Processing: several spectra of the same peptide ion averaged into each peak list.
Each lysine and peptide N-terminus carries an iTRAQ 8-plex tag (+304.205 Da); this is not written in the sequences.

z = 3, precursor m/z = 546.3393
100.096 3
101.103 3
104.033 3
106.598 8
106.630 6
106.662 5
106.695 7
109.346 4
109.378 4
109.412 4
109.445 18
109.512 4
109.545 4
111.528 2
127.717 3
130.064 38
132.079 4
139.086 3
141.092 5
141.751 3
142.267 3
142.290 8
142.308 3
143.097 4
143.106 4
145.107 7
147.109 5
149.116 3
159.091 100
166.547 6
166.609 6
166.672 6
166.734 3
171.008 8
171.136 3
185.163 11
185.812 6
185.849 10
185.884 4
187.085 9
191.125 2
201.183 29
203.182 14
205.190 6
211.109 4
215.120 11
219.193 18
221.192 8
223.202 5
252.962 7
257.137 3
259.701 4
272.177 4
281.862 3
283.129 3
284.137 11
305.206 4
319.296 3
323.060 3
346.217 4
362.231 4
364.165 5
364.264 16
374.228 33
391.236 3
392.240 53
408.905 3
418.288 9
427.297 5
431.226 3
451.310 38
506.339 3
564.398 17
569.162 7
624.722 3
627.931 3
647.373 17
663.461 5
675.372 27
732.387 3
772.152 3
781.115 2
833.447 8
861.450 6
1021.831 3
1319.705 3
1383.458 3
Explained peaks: 451.310 = y1 +K | 564.398 = y2 +I | 663.461 = y3 +V | 392.240 = b1 +S | 675.372 = b3 +PW | 861.450 = b4 +W | 647.373 = a3 | 833.447 = a4 | 159.091 = imm. W | 305.206 = cleaved tag
Top hit: SPWWLVIK
Probability correct: 0.99
Mods: only the fixed ones; Calculated mass: 1635.9962 Da; Matched intensity: 36%; Bond coverage: 6 of 7; Stretches of unproven order: P2-W3

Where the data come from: The sample comes from Arabidopsis thaliana. Which fragmentation method? HCD.